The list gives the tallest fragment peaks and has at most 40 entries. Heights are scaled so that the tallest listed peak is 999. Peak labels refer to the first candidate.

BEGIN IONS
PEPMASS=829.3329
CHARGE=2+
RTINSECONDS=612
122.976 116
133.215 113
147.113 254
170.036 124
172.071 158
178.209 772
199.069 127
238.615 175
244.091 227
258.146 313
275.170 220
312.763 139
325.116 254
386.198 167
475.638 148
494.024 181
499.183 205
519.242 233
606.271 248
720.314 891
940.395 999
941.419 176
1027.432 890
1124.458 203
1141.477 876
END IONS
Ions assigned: y1 +K 147.113, y2 +Q 275.170, y4 +DE 519.242, y5 +S 606.271, y6 +N 720.314, y8 +GY 940.395, y9 +S 1027.432, y10 +N 1141.477, y2-17 258.146, y3-18 386.198, y10-17 1124.458, b2-18 199.069, b5-18 499.183, int. GN 172.071, int. NE 244.091
Putative IDs:
1. ESGNENSGYNSDEQK | 99%
Precursor error: +0.8 ppm
Matched intensity: 73%
Neutral mass: 1656.651 Da
Termini: one end was not made by the enzyme

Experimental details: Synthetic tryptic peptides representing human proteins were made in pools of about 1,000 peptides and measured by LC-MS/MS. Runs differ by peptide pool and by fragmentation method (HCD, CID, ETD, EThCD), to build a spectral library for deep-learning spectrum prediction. Conditions of this sample: run type: standard; material: synthetic tryptic peptide pool. MS2 spectra: HCD, acquired on Orbitrap Fusion ETD. The peptides are synthetic standards.